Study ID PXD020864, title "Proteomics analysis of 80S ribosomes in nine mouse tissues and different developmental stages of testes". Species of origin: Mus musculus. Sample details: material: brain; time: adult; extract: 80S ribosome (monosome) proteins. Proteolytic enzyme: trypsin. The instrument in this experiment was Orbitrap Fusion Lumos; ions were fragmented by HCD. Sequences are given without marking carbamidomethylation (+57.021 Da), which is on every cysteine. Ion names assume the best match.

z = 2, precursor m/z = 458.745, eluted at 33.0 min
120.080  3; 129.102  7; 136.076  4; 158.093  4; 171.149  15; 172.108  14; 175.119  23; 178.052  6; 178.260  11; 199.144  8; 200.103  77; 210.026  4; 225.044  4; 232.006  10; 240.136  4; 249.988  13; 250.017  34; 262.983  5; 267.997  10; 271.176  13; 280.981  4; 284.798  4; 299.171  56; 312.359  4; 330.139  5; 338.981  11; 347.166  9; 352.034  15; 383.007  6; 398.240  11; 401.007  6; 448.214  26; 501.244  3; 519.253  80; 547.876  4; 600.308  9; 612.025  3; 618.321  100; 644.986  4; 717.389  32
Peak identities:
  618.32 y6+
  519.25 y5+
  200.10 b2+
  299.17 b3+
  717.39 y7+
  448.21 y4+
  175.12 y1+
  171.15 int(VV-CO)
  172.11 a2+
  271.18 a3+
  398.24 b4+
  347.17 y3+
  600.31 y6-H2O+
  199.14 int(VV)
  330.14 y3-NH3+
  158.09 y1-NH3+
  501.24 y5-H2O+
Putative IDs:
1. (carb)-GVVVATGDR | 90%
Elemental formula: C37H65N13O14
Monoisotopic mass: 915.4774 Da
Explained intensity: 74%
Backbone bonds with an ion: 6 of 8
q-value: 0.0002
From protein: Sodium/potassium-transporting ATPase subunit alpha-3 (Atp1a3, Q6PIC6)
Position in protein: 246-254
Protein's organism: Mus musculus
Precursor neutral mass: 915.475 Da
Residues the ladder does not order: G1-V2, G7-D8